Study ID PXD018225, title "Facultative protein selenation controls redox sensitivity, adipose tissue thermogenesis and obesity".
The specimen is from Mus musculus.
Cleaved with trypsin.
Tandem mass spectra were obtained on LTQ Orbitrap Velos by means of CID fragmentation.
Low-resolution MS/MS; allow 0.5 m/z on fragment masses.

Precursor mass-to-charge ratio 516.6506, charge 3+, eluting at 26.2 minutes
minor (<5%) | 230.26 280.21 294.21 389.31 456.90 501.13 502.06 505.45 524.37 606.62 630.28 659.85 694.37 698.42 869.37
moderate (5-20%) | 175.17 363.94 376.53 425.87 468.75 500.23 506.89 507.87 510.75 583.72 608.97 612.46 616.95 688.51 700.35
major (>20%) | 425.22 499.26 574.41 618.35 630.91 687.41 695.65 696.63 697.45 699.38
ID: [+229.1629]-K[+229.1629]FDSPNILR - 99%
Mods: a TMT 6/10/11-plex tag on the N-terminus and a TMT 6/10/11-plex tag on K1 | Elemental formula: C65[13C]8H120N16[15N]2O18 | Monoisotopic mass: 1546.9237 Da | Bond coverage: 6 of 8
Labelled peaks: 425.22 is b3²⁺; 699.38 is y6; 630.91 is b7²⁺; 574.41 is b6²⁺; 687.41 is b8²⁺; 510.75 is parent-H2O³⁺; 468.75 is b4²⁺; 700.35 is y6 M+1; 612.46 is y5; 175.17 is y1; 294.21 is b1²⁺